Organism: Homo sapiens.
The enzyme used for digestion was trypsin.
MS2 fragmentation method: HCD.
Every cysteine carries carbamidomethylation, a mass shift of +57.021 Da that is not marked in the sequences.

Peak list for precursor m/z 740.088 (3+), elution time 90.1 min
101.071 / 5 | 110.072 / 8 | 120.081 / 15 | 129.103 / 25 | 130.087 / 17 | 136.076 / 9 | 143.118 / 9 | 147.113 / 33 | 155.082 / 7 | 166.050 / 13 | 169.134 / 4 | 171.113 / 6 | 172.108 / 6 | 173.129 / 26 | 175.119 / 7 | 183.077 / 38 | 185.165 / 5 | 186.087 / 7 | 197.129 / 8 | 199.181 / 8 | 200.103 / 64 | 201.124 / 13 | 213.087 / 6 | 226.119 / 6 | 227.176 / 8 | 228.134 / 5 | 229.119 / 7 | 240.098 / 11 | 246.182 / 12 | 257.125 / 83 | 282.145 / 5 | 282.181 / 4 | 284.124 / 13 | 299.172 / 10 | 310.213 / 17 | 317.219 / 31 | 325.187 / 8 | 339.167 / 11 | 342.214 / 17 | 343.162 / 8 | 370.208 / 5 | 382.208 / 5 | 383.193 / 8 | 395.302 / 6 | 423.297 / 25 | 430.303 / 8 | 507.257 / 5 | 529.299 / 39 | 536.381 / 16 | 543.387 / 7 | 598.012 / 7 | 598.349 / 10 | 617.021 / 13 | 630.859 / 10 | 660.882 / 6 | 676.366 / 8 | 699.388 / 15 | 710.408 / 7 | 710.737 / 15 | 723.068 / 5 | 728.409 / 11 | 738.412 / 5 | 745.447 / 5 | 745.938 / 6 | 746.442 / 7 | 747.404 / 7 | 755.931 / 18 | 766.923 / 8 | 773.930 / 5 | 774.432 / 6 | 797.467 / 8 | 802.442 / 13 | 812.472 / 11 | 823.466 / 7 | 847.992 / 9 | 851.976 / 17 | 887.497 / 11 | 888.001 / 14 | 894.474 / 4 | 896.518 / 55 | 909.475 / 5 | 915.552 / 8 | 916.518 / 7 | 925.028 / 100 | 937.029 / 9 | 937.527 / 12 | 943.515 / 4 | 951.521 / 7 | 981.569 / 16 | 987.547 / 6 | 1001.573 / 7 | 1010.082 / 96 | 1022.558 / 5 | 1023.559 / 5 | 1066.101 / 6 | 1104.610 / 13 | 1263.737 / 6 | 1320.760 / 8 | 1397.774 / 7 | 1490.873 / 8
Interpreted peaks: {"147.113": "y1", "246.182": "y2", "317.219": "y3", "529.299": "y5", "676.366": "y6", "747.404": "y7", "894.474": "y8", "1104.610": "y10", "630.859": "y11^2", "1397.774": "y12", "699.388": "y12^2", "755.931": "y13^2", "812.472": "y14^2", "847.992": "y15^2", "896.518": "y16^2", "925.028": "y17^2", "981.569": "y18^2", "1010.082": "y19^2", "200.103": "b2", "257.125": "b3", "370.208": "b4", "951.521": "b18^2", "129.103": "y1-H2O", "130.087": "y1-NH3", "888.001": "y16-NH3^2", "916.518": "y17-NH3^2", "1001.573": "y19-NH3^2", "183.077": "b2-NH3", "240.098": "b3-NH3", "507.257": "b6-NH3", "172.108": "a2", "342.214": "a4", "143.118": "int GL-CO", "155.082": "int GP", "171.113": "int GL", "186.087": "int QG", "199.181": "int LL-CO", "213.087": "int PD", "226.119": "int GPA", "227.176": "int LL", "228.134": "int GLG", "282.181": "int PAL", "284.124": "int PDA", "299.172": "int QGL", "325.187": "int GLGP", "383.193": "int PDAV", "101.071": "imm(Q)", "110.072": "imm(H)", "120.081": "imm(F)"}
ID: AQGLGPALLHRPLFAFPDAVK
Reliability: confident
Modifications: none
Formula: C105H164N28O25
Calculated monoisotopic mass: 2217.2422 Da
Intensity explained: 67%
Backbone bonds with an ion: 17 of 20
From protein: Mitogen-activated protein kinase kinase kinase 6 (MAP3K6, O95382)
Species: Homo sapiens